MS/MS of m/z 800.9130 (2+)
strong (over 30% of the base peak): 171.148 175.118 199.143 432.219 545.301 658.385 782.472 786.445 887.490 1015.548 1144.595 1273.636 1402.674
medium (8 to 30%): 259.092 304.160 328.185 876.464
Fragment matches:
887.49,y7
171.15,a2
199.14,b2
545.30,y4
432.22,y3
1402.67,y11
1015.55,y8
1144.60,y9
658.39,y5
175.12,y1
786.45,y6
1273.64,y10
304.16,y2
328.19,b3
259.09,internal EE
Best hit: VVEEEQTQLLQER
Confidence: almost certain
Calculated monoisotopic mass: 1599.8104 Da | Precursor mass error: +0.6 ppm | Share of listed intensity explained: 94% | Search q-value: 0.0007 | Neutral mass: 1599.811 Da | Stretches of unproven order: none

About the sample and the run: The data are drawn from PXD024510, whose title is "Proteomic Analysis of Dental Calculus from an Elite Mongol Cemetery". Experimental condition: organism: Homo sapiens; material: dental calculus (archaeological); extract: SP3 protein extraction, trypsin digest. Digestion protease: trypsin. Acquisition was done on Q Exactive.